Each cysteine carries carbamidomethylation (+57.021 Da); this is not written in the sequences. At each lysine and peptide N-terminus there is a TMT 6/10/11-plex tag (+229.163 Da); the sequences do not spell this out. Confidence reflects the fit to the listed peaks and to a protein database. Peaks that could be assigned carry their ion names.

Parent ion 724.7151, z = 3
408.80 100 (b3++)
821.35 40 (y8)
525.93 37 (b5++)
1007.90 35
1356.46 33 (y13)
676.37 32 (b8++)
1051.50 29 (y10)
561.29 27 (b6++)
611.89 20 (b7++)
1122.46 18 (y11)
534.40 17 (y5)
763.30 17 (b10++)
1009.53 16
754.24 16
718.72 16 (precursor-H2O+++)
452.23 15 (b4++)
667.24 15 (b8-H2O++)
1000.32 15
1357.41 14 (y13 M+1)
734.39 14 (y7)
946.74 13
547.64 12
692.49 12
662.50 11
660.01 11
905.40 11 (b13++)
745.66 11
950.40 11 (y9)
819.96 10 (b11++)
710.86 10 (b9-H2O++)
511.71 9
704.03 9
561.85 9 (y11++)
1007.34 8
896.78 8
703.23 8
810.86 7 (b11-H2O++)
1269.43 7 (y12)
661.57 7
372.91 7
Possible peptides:
1) KNDSFATESSIGNTSR - 99%
Molecular formula: C85[13C]8H152N24[15N]2O33
Intensity explained: 71%
Cleavages seen: 10 of 15
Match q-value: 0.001
Protein: tRNA/rRNA methyltransferase (SpoU):RNA methyltransferase TrmH (PCC_0231, B1X411)
Neutral mass: 2171.123 Da

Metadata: Taxonomy: Paulinella chromatophora. Recorded for this sample: material: cells; channels: 10 differential centrifugation fractions plus whole cell lysate. The protein sample was treated with trypsin for digestion. The spectra come from Orbitrap Fusion Lumos, and fragmentation was by CID. Fragments were measured at unit resolution, so match them within 0.5 m/z.